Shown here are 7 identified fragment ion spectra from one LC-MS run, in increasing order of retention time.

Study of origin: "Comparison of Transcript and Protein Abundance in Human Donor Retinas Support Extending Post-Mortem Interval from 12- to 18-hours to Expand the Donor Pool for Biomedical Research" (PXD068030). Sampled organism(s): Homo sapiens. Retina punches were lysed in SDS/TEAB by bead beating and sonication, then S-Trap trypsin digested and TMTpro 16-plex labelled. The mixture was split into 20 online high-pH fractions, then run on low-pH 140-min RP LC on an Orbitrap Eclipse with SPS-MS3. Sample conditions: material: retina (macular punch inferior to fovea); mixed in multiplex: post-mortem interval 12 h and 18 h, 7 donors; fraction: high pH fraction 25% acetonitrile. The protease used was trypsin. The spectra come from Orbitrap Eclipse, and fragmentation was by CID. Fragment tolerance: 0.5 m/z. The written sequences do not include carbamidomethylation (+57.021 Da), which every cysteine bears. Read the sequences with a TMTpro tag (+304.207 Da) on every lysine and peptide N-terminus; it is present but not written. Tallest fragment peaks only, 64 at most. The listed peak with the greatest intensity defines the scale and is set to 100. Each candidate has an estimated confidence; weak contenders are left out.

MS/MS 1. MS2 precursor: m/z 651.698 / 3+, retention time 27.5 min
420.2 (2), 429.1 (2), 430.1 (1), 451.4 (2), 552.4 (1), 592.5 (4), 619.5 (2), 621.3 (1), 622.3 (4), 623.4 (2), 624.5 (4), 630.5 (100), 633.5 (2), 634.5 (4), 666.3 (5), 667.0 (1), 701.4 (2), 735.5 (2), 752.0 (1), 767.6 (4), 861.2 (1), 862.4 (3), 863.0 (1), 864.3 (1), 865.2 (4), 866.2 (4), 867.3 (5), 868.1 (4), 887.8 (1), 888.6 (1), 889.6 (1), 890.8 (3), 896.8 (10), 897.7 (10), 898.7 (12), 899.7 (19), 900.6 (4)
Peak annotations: 420.2 [b1+] | 592.5 [b5++] | 622.3 [b3+] | 767.6 [y8++]
First choice: DSDKEM[Oxidation]ATK, 0.90
Formula: C64[13C]21H144N14[15N]6O28S | Calculated monoisotopic mass: 1952.0706 Da | Matched intensity: 6% | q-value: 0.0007

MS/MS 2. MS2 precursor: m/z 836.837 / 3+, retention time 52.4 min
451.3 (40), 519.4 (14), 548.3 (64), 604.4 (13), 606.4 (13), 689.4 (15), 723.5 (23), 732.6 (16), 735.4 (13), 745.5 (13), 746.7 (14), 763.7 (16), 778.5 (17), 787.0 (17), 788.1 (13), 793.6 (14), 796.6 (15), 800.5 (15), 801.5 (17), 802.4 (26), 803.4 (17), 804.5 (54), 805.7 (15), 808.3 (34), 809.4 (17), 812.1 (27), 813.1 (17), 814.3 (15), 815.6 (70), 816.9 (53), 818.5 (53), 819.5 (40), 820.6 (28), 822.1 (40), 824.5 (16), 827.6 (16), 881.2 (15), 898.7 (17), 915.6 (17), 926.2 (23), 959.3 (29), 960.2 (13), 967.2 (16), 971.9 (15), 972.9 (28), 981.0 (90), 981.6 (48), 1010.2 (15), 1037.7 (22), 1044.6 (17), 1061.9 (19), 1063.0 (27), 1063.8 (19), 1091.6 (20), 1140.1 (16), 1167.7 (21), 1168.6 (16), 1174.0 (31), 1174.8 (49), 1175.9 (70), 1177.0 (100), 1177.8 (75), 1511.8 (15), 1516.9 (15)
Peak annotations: 451.3 [y1+] | 519.4 [y4++] | 548.3 [y2+] | 604.4 [y6++] | 689.4 [b3+] | 802.4 [b4+] | 803.4 [b4+ isotope] | 915.6 [b5+] | 981.0 [b12++] | 1037.7 [y4+] | 1044.6 [b6+] | 1511.8 [b11-NH3+]
First choice: QQQILEEQGLGKPK, 0.99
Formula: C93[13C]21H193N23[15N]6O32 | Calculated monoisotopic mass: 2507.4893 Da | Matched intensity: 20% | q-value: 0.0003

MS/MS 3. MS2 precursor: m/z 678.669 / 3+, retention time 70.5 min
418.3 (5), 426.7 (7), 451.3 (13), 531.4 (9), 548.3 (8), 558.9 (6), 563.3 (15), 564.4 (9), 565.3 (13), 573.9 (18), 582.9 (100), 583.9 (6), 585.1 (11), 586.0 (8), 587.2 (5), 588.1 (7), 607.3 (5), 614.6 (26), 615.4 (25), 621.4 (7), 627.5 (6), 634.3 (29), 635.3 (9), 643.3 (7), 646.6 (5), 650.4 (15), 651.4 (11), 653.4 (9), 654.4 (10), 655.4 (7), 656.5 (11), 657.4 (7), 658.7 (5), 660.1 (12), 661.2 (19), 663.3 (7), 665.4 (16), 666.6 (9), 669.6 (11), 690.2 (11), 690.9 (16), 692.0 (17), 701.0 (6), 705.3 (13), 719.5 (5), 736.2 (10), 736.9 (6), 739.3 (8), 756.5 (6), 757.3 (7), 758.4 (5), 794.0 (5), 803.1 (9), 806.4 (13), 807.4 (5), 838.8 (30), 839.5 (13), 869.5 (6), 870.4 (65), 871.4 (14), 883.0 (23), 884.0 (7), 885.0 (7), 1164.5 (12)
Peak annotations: 563.3 [y4+] | 573.9 [y10-H2O++] | 582.9 [y10++] | 634.3 [y5+] | 635.3 [y5+ isotope] | 656.5 [b9-H2O++] | 665.4 [b9++] | 692.0 [b10-H2O++] | 701.0 [b10++] | 705.3 [y6+] | 736.2 [b11++] | 739.3 [b4-H2O+] | 757.3 [b4+] | 794.0 [b12++] | 806.4 [y7+] | 807.4 [y7+ isotope] | 870.4 [b5+] | 871.4 [b5+ isotope] | 1164.5 [y10+]
First choice: SYDSLPNFTAADCLR, 0.90
Formula: C82[13C]7H137N21[15N]2O29S | Calculated monoisotopic mass: 2032.9849 Da | Matched intensity: 45% | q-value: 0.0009

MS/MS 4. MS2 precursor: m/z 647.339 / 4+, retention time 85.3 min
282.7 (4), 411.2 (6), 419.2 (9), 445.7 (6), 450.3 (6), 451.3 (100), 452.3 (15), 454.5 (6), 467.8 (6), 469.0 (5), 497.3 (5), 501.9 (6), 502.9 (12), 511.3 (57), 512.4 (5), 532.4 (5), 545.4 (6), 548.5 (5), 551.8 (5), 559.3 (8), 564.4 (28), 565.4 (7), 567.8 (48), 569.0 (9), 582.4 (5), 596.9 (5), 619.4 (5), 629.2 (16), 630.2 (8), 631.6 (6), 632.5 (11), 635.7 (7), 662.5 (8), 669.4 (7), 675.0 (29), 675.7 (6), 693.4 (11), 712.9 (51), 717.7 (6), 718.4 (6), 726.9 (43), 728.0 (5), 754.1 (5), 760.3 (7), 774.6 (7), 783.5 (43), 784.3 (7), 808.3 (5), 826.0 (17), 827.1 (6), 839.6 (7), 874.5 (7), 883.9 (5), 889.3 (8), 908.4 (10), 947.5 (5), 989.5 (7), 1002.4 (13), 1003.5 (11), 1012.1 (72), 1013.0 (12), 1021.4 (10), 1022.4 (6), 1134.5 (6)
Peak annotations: 282.7 [y2++] | 411.2 [y4++] | 451.3 [y1+] | 452.3 [y1+ isotope] | 511.3 [b6++] | 564.4 [y2+] | 565.4 [y2+ isotope] | 567.8 [b7++] | 582.4 [y7++] | 632.5 [b8++] | 662.5 [y8++] | 693.4 [y3+] | 726.9 [y9++] | 783.5 [y10++] | 826.0 [b11++] | 908.4 [b5+] | 1012.1 [b14++] | 1021.4 [b6+] | 1022.4 [b6+ isotope] | 1134.5 [b7+]
First choice: SWDTNLIECNLDQELK, 0.99
Formula: C100[13C]14H182N24[15N]4O37S | Calculated monoisotopic mass: 2585.3292 Da | Matched intensity: 58% | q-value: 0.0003

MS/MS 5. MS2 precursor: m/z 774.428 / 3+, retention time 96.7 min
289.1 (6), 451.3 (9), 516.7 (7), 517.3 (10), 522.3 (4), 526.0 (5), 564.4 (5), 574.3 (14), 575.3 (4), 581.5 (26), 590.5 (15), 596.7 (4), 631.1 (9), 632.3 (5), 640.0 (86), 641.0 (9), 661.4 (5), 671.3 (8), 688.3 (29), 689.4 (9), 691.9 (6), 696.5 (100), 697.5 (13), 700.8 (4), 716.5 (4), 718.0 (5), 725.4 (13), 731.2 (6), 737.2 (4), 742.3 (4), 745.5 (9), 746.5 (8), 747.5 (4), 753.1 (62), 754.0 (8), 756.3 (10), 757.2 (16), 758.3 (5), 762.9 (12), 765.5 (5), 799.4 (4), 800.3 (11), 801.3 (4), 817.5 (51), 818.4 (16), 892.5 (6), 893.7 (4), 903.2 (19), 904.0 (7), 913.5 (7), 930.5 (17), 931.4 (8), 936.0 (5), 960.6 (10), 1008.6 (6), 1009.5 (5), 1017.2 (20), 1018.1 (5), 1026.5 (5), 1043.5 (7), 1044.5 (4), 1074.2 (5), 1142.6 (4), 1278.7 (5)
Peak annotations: 289.1 [y2+] | 517.3 [y4+] | 522.3 [y9++] | 574.3 [y5+] | 575.3 [y5+ isotope] | 590.5 [b8++] | 631.1 [b9-H2O++] | 640.0 [b9++] | 671.3 [y6-NH3+] | 688.3 [y6+] | 689.4 [y6+ isotope] | 696.5 [b10++] | 745.5 [b4+] | 753.1 [b11++] | 799.4 [y7-H2O+] | 800.3 [y7-NH3+] | 801.3 [y7-NH3+ isotope] | 817.5 [b12++ or y7+] | 892.5 [b5+] | 893.7 [b5+ isotope] | 903.2 [b14++ or y16++] | 913.5 [y8-NH3+] | 930.5 [y8+] | 931.4 [y8+ isotope] | 960.6 [b15++] | 1017.2 [b16++] | 1026.5 [y9-NH3+] | 1043.5 [y9+] | 1044.5 [y9+ isotope] | 1074.2 [b17++] | 1142.6 [y10+] | 1278.7 [b9+]
First choice: IVEVFGTEVLLENGDINR, 0.99
Formula: C97[13C]7H170N24[15N]2O33 | Calculated monoisotopic mass: 2320.2599 Da | Matched intensity: 69% | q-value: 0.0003

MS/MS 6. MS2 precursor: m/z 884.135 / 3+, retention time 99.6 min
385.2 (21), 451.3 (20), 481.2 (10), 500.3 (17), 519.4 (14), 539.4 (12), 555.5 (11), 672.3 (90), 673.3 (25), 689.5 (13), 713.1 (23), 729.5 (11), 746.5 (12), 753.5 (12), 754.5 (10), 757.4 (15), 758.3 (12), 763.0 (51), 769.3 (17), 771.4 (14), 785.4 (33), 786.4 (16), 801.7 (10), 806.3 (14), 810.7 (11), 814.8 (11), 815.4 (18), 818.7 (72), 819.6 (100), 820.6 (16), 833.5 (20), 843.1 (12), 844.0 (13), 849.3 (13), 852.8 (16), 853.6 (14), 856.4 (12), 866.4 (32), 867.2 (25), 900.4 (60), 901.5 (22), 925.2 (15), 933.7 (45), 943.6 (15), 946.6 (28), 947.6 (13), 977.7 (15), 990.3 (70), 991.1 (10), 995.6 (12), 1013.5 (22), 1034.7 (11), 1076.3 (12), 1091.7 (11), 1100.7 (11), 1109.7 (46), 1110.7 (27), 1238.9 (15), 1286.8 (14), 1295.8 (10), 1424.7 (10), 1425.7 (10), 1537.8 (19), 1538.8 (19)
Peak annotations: 385.2 [y3+] | 500.3 [y4+] | 519.4 [b2+] | 672.3 [y6+] | 673.3 [y6+ isotope] | 689.5 [b4+] | 746.5 [b5+] | 763.0 [b12++] | 771.4 [y14++] | 785.4 [y7+] | 786.4 [y7+ isotope] | 810.7 [b13-H2O++] | 819.6 [b13++] | 833.5 [b6+] | 844.0 [y15-H2O++] | 852.8 [y15++] | 900.4 [y8+] | 901.5 [y8+ isotope] | 933.7 [b15++] | 946.6 [b7+] | 947.6 [b7+ isotope] | 990.3 [b16++] | 1013.5 [y9+] | 1076.3 [b18++] | 1109.7 [b8+] | 1110.7 [b8+ isotope] | 1238.9 [b21++] | 1295.8 [b10+]
First choice: TLGLGSLYGENDLLDLDGDPLR, 0.99
Formula: C110[13C]7H189N27[15N]2O40 | Calculated monoisotopic mass: 2649.3822 Da | Matched intensity: 59% | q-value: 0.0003

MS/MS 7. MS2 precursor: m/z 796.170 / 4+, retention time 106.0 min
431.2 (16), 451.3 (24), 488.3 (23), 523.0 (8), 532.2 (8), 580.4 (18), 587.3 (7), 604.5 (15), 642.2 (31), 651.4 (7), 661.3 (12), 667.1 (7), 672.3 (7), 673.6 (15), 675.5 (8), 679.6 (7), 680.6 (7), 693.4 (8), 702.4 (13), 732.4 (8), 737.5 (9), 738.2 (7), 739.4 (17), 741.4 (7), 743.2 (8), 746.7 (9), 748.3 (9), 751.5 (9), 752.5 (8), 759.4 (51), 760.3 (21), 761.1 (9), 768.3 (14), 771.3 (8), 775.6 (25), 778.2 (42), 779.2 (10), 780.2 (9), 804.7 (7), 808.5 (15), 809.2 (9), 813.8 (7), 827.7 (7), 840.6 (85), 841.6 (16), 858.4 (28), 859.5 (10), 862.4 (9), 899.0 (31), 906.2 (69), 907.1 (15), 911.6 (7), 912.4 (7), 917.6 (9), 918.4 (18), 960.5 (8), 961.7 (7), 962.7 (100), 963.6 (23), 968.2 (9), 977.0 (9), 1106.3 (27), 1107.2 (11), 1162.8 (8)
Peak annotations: 431.2 [y4+] | 488.3 [y5+] | 587.3 [y6+] | 702.4 [y7+] | 741.4 [y8-H2O+] | 759.4 [y8+] | 760.3 [y8+ isotope] | 840.6 [b14++] | 858.4 [y9+] | 859.5 [y9+ isotope] | 906.2 [b15++] | 917.6 [a7+] | 962.7 [b16++] | 1106.3 [b19++] | 1162.8 [b20++]
First choice: SALQAIGVEAHQAVMIGDDIVGDVGGAQR, 0.90
Formula: C129[13C]7H226N38[15N]2O45S | Calculated monoisotopic mass: 3180.6522 Da | Matched intensity: 44% | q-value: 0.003